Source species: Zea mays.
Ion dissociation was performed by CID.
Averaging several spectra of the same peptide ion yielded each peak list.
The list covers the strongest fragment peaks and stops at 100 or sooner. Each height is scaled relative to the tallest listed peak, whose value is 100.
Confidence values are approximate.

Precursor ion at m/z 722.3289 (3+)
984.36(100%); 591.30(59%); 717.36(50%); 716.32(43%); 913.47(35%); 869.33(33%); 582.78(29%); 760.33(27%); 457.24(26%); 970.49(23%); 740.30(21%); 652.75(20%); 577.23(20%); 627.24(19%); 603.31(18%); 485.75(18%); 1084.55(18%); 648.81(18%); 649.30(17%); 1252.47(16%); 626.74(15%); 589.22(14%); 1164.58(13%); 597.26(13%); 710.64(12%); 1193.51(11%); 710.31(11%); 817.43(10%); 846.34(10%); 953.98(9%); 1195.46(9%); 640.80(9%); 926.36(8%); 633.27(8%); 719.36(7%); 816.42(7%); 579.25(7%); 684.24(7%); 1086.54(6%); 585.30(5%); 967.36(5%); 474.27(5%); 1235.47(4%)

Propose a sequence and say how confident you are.
HYFEYEDPNGPVNEIWR, probability 99%

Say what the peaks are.
457.24: y7++, 474.27: y3+, 485.75: y8++, 577.23: b4+, 582.78: y10-NH3++, 585.30: y4-H2O+, 589.22: b9-H2O++, 591.30: y10++, 603.31: y4+, 626.74: b10++, 627.24: b10++ 13C, 648.81: y11++, 649.30: y11++ 13C, 716.32: p-H2O+++, 717.36: y5+, 740.30: b5+, 816.42: y6+, 846.34: b14++, 869.33: b6+, 913.47: y7+, 970.49: y8+, 984.36: b7+, 1084.55: y9+, 1164.58: y10-NH3+, 1195.46: b9+, 1235.47: b10-NH3+, 1252.47: b10+

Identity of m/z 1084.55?
It is y9+ at m/z 1084.55: the last 9 residues (NGPVNEIWR), charge 1+.

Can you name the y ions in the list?
y3, y4, y5, y6, y7, y8, y9, y10 and y11.